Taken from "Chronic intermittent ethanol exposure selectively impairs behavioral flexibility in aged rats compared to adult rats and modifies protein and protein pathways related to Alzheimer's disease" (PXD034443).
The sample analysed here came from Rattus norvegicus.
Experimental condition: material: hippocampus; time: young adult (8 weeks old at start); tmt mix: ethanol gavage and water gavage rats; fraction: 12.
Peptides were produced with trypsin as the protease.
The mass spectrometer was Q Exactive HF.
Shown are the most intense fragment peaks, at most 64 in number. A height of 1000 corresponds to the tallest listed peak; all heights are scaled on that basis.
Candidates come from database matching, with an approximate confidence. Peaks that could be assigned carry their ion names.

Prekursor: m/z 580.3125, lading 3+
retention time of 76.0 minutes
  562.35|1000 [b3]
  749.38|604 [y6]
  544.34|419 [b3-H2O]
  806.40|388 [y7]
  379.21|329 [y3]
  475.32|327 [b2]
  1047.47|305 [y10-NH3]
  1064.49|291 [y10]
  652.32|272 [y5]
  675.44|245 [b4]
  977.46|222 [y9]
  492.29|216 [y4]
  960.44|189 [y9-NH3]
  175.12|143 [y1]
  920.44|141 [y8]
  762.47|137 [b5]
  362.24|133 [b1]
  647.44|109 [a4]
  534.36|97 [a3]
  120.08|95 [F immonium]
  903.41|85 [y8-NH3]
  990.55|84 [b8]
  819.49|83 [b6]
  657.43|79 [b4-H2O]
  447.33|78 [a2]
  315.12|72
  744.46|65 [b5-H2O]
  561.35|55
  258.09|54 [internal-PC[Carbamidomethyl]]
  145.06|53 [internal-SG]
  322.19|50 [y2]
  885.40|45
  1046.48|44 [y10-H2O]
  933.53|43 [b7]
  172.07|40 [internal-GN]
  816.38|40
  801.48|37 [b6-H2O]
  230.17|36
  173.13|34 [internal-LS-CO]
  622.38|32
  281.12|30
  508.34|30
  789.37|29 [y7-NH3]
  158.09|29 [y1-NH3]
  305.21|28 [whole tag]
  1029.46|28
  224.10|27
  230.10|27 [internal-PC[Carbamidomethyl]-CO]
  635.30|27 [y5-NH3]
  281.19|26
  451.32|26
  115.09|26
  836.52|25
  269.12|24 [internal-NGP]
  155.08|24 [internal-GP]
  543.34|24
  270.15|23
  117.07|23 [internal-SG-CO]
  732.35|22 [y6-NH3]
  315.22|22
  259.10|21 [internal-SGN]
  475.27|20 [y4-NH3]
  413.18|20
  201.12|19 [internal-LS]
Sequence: [TMTpro]-GLSISGNGPC[Carbamidomethyl]LGFR
Certainty: very high, 99%
PTMs: a TMTpro tag on the N-terminus and carbamidomethylation on C10 | Chemical formula: C69[13C]7H124N20[15N]2O22S | Theoretical neutral mass: 1737.9157 Da | Intensity explained: 92% | Bond coverage: 13 of 13 | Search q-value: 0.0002 | Protein's organism: Rattus norvegicus | Precursor neutral mass: 1737.916 Da | Order not fixed by the main ion series: none